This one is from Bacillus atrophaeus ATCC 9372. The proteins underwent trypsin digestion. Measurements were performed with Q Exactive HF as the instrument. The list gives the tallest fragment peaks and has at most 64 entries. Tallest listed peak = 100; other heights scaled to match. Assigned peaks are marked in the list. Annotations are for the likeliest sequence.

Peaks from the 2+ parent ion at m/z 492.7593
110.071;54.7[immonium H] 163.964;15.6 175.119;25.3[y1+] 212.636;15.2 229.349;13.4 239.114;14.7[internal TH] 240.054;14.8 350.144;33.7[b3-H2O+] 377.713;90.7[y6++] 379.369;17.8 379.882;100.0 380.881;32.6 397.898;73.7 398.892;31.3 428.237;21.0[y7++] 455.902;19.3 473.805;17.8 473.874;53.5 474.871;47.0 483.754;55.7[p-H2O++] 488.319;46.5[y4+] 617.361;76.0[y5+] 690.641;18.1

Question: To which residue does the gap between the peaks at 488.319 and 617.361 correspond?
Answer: Spacing 129.042 -> glutamate (E), residue mass 129.043.

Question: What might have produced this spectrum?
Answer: ETHETVIR
Estimated confidence: high, 99%